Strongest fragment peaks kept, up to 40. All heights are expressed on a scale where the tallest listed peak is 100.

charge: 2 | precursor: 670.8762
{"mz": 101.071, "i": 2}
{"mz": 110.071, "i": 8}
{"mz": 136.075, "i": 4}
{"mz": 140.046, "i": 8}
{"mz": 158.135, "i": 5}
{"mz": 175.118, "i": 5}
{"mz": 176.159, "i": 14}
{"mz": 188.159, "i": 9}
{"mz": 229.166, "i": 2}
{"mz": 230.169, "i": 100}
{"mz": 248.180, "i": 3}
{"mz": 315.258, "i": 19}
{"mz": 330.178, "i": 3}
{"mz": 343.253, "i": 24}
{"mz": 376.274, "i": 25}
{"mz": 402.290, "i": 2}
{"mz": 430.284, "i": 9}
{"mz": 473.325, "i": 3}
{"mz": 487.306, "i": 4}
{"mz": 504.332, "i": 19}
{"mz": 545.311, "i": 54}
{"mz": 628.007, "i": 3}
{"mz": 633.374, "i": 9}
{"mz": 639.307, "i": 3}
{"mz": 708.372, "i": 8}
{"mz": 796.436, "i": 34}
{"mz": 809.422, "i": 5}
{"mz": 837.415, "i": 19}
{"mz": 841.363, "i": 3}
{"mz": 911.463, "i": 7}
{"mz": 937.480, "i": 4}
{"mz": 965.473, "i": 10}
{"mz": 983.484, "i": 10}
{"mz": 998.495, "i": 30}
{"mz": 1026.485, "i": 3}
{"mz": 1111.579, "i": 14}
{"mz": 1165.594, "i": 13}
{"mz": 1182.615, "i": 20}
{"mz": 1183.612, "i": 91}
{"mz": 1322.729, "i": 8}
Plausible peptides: {"(+229.16)-LSDYEQK(+229.16)": "99%"}
Modified residues: a TMT 6/10/11-plex tag on the N-terminus and a TMT 6/10/11-plex tag on K7
Mass error: -0.8 ppm
Matched intensity: 63%
Bond coverage: 6 of 6
Neutral mass: 1339.738 Da
Residues the ladder does not order: none
Ion assignments: 230.169 is cleaved tag | 545.311 is b3 | 796.436 is y4 | 998.495 is y6 | 376.274 is y1 | 343.253 is b1 | 504.332 is y2 | 315.258 is a1 | 837.415 is b5 | 965.473 is b6 | 633.374 is y3 | 430.284 is b2 | 708.372 is b4 | 911.463 is y5 | 809.422 is a5 | 136.075 is immonium Y | 487.306 is y2-NH3 | 937.480 is a6 | 402.290 is a2 | 101.071 is immonium Q

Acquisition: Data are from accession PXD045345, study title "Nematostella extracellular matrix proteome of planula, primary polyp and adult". The sample analysed here came from Nematostella vectensis. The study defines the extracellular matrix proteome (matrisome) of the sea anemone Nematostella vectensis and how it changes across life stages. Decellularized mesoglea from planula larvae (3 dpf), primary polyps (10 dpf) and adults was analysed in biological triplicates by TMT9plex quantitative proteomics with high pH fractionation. Conditions of this sample: material: decellularized mesoglea (extracellular matrix). Proteins were digested with trypsin. The instrument used was Q Exactive.